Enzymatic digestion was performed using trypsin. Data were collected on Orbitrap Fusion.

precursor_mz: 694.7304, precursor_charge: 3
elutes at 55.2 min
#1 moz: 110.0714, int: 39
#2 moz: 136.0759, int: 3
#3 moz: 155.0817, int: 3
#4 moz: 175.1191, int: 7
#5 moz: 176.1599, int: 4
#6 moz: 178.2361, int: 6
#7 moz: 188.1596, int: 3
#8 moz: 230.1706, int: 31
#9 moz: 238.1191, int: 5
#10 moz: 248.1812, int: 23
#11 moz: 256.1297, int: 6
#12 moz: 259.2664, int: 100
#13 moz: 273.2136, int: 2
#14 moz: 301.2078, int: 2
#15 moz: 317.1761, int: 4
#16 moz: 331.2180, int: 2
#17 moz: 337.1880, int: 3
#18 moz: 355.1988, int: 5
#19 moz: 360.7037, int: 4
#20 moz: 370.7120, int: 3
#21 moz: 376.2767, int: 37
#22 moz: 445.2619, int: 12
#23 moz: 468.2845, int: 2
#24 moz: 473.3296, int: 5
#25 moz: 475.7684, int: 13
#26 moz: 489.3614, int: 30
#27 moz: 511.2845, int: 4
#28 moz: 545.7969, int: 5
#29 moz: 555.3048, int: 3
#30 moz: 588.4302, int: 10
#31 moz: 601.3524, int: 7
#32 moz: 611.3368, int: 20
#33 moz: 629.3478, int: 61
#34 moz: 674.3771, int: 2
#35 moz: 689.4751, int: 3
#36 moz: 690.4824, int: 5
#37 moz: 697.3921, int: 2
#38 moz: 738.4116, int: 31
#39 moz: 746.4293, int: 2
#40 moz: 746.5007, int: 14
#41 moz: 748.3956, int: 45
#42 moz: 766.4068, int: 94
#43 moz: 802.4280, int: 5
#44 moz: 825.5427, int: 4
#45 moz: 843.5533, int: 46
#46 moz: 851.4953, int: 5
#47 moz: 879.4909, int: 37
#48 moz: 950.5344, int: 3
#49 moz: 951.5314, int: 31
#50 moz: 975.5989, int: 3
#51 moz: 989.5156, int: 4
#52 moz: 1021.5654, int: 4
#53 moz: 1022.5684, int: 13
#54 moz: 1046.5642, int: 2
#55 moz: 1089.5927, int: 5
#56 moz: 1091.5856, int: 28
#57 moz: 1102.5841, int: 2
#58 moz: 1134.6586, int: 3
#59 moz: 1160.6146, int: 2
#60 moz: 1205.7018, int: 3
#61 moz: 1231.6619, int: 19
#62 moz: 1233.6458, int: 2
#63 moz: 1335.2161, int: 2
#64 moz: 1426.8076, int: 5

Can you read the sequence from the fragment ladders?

Neutral mass 2081.169 Da (precursor m/z 694.7304, 3+).

y series, C-terminal end first, starting from the mass of water plus a proton (19.018):
y1 376.2767: +357.2589 = K(+229.16)
y2 489.3614: +113.0847 = L/I
y3 588.4302: +99.0688 = V
y4 689.4751: +101.0449 = T
y5 746.5007: +57.0256 = G
y6 843.5533: +97.0526 = P
Beyond the last y ion, up to the whole peptide (MH+): 1238.62 = an unassigned stretch

b ladder, read from the N-terminal end, beginning with a proton (1.007):
b1 331.2180: +330.2107 = T with the terminal +229.16
b2 445.2619: +114.0439 = N
b4 629.3478: +184.0859 = a gap (could be P + S, in either order)
b5 766.4068: +137.0590 = H
b6 879.4909: +113.0841 = L/I
b7 950.5344: +71.0435 = A
b8 1021.5654: +71.0310 = A

Given the precursor mass, the b ion at 1021.5654 and the y ion at 843.5533 break bonds that are 218.07 apart: a gap (could be A + M(+15.99), or M + S, in either order)

The steps fix [TMT6plex]-TN[gap 184.0859]HLAA[gap 218.07]PGTVLK[TMT6plex], where a mass stands for residues that they leave open. I and L are not distinguished.

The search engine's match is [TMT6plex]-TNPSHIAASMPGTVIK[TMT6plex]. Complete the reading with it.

Gap 184.0859 -> PS (184.085)
Gap 218.07 -> SM (218.073)
Peptide mass: 2081.171 Da (calculated).

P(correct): 99%
Matched peaks: y_1 +K[TMT6plex] at 376.2767; y_2 +I at 489.3614; y_3 +V at 588.4302; y_4 +T at 689.4751; y_5 +G at 746.5007; y_6 +P at 843.5533; b_1 +[TMT6plex]-T at 331.2180; b_2 +N at 445.2619; b_4 +PS at 629.3478; b_5 +H at 766.4068; b_6 +I at 879.4909; b_7 +A at 950.5344; b_7(2+) at 475.7684; b_8 +A at 1021.5654; b_8(2+) at 511.2845; y_6-H2O at 825.5427; b_4-H2O at 611.3368; b_5-H2O at 748.3956; b_9-H2O(2+) at 545.7969; a_4 at 601.3524; a_5 at 738.4116; a_6 at 851.4953; int. PG at 155.0817; int. PGT-H2O at 238.1191; int. PGT at 256.1297; int. PGTV at 355.1988; int. PGTVI at 468.2845; H immonium at 110.0714; tag ion at 230.1706